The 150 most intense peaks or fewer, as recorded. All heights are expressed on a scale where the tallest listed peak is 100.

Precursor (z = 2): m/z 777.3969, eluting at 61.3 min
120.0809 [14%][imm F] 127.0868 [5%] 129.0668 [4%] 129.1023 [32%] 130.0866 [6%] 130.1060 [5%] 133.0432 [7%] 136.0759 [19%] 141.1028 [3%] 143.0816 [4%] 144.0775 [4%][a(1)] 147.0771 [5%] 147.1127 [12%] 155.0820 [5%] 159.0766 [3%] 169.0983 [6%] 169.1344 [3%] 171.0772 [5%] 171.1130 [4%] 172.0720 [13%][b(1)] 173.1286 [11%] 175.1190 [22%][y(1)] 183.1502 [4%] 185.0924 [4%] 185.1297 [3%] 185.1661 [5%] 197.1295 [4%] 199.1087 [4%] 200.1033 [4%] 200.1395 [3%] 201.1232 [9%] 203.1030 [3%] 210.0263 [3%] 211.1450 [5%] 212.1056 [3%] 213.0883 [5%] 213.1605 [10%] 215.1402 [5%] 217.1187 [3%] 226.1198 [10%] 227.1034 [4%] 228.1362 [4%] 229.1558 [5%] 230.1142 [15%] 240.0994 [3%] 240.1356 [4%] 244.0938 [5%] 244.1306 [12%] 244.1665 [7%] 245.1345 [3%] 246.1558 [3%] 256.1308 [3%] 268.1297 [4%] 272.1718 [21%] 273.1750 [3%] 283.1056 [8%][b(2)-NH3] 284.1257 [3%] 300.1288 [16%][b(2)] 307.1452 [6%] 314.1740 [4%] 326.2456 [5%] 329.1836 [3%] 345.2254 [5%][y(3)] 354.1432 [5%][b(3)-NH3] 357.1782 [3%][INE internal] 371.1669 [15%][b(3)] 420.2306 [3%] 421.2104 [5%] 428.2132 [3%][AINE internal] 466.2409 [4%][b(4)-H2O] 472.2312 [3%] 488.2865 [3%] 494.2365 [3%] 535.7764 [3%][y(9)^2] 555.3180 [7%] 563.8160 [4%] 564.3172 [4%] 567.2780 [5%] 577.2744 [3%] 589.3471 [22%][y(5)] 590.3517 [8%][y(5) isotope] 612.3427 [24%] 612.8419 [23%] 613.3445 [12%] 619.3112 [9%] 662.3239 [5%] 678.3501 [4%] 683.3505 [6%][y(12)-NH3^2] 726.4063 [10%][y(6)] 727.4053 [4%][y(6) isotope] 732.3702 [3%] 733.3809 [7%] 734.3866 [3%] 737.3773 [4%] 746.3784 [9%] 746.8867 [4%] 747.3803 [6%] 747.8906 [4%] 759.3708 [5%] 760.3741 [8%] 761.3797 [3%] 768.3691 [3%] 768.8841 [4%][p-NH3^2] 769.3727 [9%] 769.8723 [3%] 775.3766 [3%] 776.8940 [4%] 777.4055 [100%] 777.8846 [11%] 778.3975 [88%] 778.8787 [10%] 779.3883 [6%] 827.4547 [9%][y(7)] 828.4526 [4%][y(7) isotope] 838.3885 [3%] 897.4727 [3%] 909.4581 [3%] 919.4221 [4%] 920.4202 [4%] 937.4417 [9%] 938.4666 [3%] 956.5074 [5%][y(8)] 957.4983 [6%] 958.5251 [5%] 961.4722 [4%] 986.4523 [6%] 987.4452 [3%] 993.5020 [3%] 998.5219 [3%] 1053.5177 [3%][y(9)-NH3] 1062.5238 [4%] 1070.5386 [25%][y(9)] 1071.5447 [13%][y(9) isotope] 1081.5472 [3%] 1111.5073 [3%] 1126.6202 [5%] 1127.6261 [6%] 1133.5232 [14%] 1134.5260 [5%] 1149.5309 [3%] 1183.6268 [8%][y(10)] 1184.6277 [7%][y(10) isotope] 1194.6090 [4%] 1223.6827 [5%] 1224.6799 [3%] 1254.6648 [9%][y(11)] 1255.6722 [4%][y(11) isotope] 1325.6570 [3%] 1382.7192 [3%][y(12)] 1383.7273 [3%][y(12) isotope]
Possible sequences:
* [Carbamyl]-QQAINETHPFGIR (90%)
Formula: C67H104N22O21 | Calculated monoisotopic mass: 1552.7746 Da | Precursor error: +3.0 ppm | Intensity explained: 23% | Bonds covered: 10 of 12 | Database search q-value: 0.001

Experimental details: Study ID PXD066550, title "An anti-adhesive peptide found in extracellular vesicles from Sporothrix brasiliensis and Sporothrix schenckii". The analysed material came from Sporothrix sp. The proteins underwent trypsin digestion. Instrument and fragmentation method: Orbitrap Exploris 480, HCD.